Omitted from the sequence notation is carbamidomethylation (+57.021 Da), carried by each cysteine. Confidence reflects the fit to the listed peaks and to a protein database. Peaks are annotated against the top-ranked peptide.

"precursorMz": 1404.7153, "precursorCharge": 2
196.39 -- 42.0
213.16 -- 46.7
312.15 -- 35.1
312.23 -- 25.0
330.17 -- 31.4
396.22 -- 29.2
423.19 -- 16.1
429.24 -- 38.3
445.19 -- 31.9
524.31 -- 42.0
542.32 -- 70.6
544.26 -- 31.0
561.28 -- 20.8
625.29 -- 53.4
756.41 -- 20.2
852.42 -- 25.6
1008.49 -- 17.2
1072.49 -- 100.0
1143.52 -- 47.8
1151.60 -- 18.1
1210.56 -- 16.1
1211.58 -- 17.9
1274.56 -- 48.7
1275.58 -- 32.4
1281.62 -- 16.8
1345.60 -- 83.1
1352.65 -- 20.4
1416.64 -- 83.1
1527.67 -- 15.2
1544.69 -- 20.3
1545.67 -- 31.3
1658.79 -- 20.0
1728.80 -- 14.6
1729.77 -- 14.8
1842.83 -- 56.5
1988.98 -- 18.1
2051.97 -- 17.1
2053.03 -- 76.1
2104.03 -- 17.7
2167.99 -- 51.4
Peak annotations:
- y3, 423.19
- y5, 625.29
- y7, 852.42
- y9, 1072.49
- y10, 1143.52
- y11, 1274.56
- y12, 1345.60
- y13, 1416.64
- y14, 1544.69
- y16, 1728.80
- y19, 2053.03
- b2, 213.16
- b3, 312.23
- b5, 542.32
- b7, 756.41
- y5-CH4SO, 561.28
- y9-CH4SO, 1008.49
- y13-CH4SO, 1352.65
- y14-NH3, 1527.67
- y20-CH4SO, 2104.03
- b5-H2O, 524.31
- int(VDP), 312.15
- int(VTE), 330.17
- int(PINA), 396.22
- int(VTEV), 429.24
- int(TEVD), 445.19
ID: VIVTEVDPINALQAAMAGYQVTTM[Oxidation]EK
Chance of being right: 99%
Modified residues: oxidation on M24
Formula: C122H202N30O41S2
Precursor mass error: +2.7 ppm
Cleavages seen: 14 of 25
Protein's organism: Sordaria macrospora

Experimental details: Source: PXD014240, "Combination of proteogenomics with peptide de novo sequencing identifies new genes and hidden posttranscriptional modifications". Sample source (organism): Sordaria macrospora. The sample: strain: R19027 (wild type); genotype: wild type; genome: PRJNA391581; material: mycelium; time: 7 days; medium: BMM liquid medium; method: trypsin digestion, pH 8. Cleavage enzyme: trypsin.